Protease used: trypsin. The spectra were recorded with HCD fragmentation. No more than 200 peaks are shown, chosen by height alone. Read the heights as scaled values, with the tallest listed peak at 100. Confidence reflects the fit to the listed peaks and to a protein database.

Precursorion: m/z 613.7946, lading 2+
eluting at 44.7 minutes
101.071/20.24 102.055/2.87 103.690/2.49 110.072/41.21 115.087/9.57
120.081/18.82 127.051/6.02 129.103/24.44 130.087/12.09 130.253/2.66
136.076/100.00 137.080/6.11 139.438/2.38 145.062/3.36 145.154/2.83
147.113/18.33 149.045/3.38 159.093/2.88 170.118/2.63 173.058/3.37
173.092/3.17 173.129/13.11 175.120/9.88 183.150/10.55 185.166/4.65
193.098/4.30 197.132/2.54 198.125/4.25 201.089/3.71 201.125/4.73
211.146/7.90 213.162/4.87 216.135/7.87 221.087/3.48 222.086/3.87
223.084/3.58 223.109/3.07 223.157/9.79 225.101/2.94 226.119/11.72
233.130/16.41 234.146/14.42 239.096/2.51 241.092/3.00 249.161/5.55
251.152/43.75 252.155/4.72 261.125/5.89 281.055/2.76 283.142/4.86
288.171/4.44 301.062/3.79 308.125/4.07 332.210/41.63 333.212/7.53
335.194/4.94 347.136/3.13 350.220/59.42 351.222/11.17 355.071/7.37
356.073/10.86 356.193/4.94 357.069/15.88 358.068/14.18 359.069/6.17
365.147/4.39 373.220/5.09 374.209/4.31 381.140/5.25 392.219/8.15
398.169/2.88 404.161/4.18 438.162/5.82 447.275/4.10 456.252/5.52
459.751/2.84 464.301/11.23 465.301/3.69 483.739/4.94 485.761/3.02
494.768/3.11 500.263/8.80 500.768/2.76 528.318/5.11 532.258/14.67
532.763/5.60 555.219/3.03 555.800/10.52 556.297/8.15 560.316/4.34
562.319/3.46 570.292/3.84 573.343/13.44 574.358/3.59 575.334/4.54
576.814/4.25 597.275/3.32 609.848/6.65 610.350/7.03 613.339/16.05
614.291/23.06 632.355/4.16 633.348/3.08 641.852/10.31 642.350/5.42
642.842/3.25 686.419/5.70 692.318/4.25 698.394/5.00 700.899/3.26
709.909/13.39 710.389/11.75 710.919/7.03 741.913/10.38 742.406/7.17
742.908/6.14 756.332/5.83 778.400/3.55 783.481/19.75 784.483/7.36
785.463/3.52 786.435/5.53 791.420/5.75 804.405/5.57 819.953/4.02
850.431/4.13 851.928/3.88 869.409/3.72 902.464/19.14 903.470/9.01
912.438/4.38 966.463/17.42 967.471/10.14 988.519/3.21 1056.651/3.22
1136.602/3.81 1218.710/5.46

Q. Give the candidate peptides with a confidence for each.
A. YPPIFDM[Oxidation]AEK, probability 98%

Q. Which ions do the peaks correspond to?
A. imm Y = 136.076; y1-H2O = 129.103; y8-CH4SO = 902.464; imm F = 120.081; y1 = 147.113; y8 = 966.463; a2 = 233.130; y9^2 = 532.258; y1-NH3 = 130.087; y8+i = 967.471; y8-CH4SO+i = 903.470; y9-CH4SO^2 = 500.263; imm Y+i = 137.080; b2 = 261.125; y6 = 756.332; y9^2+i = 532.763; y8^2 = 483.739; PPIFD internal = 570.292; y7 = 869.409; imm E = 102.055; y9-CH4SO^2+i = 500.768

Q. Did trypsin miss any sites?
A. There are none.